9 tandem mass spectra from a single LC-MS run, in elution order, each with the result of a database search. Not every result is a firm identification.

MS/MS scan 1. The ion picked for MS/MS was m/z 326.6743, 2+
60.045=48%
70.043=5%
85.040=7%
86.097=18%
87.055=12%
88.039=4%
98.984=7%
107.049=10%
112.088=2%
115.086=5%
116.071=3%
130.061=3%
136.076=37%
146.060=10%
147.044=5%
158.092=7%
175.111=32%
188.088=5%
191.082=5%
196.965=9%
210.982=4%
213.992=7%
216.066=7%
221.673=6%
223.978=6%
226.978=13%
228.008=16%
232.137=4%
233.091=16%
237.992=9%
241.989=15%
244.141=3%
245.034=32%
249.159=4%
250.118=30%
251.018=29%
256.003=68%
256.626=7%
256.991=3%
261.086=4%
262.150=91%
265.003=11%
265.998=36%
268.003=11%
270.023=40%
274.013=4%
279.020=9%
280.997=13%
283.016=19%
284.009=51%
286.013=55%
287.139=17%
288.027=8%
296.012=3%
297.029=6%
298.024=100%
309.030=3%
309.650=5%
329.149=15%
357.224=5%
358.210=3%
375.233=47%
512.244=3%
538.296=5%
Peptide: none found
Precursor neutral mass: 651.334 Da

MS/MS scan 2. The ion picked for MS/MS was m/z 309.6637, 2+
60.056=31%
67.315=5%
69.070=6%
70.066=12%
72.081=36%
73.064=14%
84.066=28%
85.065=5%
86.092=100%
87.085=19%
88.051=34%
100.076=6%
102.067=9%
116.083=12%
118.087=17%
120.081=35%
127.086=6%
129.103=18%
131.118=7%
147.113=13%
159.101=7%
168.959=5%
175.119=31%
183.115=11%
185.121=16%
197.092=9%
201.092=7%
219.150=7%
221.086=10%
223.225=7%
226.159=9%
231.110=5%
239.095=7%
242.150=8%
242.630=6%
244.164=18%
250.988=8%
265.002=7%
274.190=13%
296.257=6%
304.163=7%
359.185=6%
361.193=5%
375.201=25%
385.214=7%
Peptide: unassigned
Precursor neutral mass: 617.313 Da

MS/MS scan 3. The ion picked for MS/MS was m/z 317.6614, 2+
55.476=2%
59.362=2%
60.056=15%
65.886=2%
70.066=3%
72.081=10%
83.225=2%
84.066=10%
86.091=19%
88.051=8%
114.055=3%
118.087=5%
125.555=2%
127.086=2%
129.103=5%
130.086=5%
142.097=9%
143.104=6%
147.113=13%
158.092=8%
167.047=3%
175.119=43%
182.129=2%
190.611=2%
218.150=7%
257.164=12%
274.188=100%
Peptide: not identified
Precursor neutral mass: 633.308 Da

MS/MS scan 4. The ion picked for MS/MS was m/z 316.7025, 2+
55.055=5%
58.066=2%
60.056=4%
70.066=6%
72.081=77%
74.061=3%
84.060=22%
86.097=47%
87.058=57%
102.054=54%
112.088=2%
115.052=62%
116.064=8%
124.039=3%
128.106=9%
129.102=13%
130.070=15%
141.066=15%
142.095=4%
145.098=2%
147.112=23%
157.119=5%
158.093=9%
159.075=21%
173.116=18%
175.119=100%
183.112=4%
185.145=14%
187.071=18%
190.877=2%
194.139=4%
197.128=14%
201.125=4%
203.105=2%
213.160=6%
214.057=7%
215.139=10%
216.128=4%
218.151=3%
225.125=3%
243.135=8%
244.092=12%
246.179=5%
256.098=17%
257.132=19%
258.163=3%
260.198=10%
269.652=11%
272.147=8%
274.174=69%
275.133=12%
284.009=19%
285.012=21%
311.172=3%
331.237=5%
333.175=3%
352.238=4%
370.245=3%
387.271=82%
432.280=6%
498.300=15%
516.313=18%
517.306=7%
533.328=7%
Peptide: not identified
Precursor neutral mass: 631.390 Da

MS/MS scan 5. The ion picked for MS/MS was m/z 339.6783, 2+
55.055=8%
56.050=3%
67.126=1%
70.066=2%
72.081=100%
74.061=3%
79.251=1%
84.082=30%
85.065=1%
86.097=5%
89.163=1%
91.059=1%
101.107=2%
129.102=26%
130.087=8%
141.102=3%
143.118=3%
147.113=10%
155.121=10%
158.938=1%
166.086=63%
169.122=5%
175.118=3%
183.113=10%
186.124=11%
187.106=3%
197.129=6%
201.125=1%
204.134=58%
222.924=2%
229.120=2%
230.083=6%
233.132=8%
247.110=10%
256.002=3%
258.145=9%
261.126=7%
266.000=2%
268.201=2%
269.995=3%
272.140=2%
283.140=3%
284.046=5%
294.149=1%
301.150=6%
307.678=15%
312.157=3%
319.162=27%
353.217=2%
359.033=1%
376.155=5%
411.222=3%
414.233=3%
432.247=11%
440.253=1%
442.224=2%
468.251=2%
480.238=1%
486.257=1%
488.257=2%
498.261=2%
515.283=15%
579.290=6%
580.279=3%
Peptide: none found
Precursor neutral mass: 677.342 Da

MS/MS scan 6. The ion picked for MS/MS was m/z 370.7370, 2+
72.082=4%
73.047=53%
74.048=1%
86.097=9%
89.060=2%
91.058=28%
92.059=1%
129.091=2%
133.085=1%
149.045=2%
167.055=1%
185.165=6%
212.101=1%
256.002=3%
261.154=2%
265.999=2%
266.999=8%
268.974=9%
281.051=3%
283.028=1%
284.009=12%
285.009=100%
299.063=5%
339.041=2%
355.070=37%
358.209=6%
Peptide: no peptide assigned
Precursor neutral mass: 739.459 Da

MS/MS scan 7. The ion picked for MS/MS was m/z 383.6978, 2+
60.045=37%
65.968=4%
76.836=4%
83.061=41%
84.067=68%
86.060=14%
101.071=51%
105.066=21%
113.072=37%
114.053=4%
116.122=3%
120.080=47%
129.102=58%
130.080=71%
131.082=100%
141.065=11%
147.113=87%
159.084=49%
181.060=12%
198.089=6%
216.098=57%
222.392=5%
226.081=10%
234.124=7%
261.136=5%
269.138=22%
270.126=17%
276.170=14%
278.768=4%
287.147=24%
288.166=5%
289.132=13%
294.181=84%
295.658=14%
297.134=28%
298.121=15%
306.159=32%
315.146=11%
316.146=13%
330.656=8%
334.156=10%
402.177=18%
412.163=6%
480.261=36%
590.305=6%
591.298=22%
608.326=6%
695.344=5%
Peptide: unidentified
Precursor neutral mass: 765.381 Da

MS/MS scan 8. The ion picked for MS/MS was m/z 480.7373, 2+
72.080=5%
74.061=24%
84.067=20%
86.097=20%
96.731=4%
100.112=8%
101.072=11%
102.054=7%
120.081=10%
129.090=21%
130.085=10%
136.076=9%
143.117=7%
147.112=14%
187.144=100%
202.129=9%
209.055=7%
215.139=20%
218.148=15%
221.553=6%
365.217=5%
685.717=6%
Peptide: unknown
Precursor neutral mass: 959.460 Da

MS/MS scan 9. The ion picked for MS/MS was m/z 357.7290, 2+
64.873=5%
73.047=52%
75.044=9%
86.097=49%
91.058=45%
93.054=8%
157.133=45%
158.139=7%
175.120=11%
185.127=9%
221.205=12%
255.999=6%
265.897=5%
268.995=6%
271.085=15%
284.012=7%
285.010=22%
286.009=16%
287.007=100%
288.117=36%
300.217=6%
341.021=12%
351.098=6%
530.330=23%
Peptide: not identified
Precursor neutral mass: 713.443 Da

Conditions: Species in the dataset: Streptococcus pneumoniae TIGR4 and Streptococcus pneumoniae D39. Digestion of the proteins employed trypsin. Instrument = Q Exactive HF.